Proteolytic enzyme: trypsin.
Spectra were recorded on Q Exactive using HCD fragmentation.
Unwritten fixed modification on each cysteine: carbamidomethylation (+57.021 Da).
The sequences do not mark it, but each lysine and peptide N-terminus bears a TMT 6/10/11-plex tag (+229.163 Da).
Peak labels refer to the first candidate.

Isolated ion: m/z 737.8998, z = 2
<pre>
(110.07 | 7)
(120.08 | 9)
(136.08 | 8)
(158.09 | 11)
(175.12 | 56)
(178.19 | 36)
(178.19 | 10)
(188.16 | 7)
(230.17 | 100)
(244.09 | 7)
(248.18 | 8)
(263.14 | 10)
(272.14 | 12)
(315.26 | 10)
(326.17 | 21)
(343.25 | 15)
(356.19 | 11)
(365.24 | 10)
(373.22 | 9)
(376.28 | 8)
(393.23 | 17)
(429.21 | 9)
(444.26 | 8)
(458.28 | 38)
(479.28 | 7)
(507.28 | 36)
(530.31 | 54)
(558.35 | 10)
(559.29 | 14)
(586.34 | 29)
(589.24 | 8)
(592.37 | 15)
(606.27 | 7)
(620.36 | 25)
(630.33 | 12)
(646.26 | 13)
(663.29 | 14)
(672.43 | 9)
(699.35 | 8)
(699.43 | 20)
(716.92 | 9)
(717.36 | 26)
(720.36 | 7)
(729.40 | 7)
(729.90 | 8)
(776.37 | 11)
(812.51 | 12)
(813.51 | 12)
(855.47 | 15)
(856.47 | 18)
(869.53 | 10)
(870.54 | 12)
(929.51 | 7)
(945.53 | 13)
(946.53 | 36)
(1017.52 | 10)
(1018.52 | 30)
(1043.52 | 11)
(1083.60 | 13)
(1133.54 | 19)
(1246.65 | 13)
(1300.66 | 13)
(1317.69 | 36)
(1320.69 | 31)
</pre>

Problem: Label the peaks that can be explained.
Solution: 158.09 -> y1-NH3, 175.12 -> y1, 230.17 -> whole tag, 315.26 -> a1, 343.25 -> b1, 458.28 -> b2, 558.35 -> a3, 586.34 -> b3, 589.24 -> y5-NH3, 606.27 -> y5, 646.26 -> y6-NH3, 663.29 -> y6, 699.43 -> b4, 776.37 -> y7, 812.51 -> b5, 813.51 -> b5 M+1, 869.53 -> b6, 1017.52 -> y9

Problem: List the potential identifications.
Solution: LDQLLGPSCSR
Confidence in the match: 0.99
Runners-up: nothing close

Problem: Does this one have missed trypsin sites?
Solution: Zero.